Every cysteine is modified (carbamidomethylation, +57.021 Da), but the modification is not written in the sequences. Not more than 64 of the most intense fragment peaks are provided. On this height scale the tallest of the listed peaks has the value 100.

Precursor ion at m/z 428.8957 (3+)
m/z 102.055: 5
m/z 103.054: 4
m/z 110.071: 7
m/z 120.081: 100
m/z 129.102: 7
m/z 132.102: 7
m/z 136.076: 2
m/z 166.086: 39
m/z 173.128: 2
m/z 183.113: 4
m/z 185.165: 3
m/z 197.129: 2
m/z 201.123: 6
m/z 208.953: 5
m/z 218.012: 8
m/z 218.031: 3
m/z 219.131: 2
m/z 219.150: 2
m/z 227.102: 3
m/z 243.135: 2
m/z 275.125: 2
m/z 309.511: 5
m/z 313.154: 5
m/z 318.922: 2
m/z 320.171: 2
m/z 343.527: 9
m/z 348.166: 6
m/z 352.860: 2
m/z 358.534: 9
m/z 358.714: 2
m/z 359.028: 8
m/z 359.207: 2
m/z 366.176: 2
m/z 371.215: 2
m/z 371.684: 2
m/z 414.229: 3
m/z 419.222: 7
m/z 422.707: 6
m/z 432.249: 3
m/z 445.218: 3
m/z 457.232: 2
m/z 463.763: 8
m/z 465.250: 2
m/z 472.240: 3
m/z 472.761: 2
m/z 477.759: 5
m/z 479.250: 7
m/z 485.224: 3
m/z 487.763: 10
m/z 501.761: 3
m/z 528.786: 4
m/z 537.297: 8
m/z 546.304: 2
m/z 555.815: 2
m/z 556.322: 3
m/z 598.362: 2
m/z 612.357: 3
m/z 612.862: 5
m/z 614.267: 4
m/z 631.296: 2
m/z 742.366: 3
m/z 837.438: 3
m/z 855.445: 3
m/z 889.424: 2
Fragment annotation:
- 166.086: y1
- 313.154: y2
- 528.786: y8^2
- 352.860: y8^3
- 366.176: b3
- 348.166: b3-H2O
- 485.224: b4-H2O
- 614.267: b5-H2O
- 742.366: b6-H2O
- 371.684: b6-H2O^2
- 855.445: b7-H2O
- 477.759: b8-H2O^2
- 102.055: a1
- 201.123: a2
- 275.125: int HH
- 110.071: Imm-H
- 120.081: Imm-F
Rank 1: EVHHQ(+0.98)KLVFF - 80%
Precursor neutral mass: 1283.665 Da

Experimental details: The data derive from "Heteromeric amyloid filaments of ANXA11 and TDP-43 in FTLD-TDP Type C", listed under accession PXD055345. Source species: Homo sapiens. Experimental condition: material: prefrontal cortex, sarkosyl-insoluble filament extract; clinical group: FTLD-TDP type C; extract: sarkosyl-insoluble, chymotrypsin digest; fraction: 1. For digestion, chymotrypsin was used. The fragmentation method was HCD, and the measurements were made on Q Exactive Plus.